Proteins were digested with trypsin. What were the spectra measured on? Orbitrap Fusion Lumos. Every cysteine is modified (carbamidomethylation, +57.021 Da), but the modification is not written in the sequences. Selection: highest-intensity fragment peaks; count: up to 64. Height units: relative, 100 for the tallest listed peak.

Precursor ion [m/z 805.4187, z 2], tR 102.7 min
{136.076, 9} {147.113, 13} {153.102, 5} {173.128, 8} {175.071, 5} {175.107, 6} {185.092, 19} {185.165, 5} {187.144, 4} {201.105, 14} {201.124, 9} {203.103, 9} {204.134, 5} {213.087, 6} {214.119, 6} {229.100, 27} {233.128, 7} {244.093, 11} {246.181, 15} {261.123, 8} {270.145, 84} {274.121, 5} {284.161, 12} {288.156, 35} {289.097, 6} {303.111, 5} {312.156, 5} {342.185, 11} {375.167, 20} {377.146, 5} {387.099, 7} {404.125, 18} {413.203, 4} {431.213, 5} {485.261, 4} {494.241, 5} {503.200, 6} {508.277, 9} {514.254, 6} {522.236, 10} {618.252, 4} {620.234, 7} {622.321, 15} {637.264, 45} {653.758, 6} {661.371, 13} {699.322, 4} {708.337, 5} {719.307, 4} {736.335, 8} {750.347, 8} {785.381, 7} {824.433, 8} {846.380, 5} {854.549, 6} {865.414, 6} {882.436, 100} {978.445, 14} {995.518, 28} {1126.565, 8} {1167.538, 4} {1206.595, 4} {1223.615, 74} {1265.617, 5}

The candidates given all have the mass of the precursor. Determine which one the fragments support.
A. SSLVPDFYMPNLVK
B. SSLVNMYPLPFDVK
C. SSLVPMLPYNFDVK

Answer: C

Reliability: very high
Fragment ions:
147.113 y1 +K
246.181 y2 +V
508.277 y4 +FD
622.321 y5 +N
785.381 y6 +Y
882.436 y7 +P
995.518 y8 +L
1126.565 y9 +M
1223.615 y10 +P
175.071 b2 +SS
288.156 b3 +L
865.414 y7-NH3
1206.595 y10-NH3
270.145 b3-H2O
173.128 int. SL-CO
201.105 int. PM-CO
201.124 int. SL
229.100 int. PM
233.128 int. PY-CO
261.123 int. PY
342.185 int. PML
375.167 int. PYN
377.146 int. NFD
522.236 int. PYNF
637.264 int. PYNFD
736.335 int. PYNFDV
136.076 imm(Y)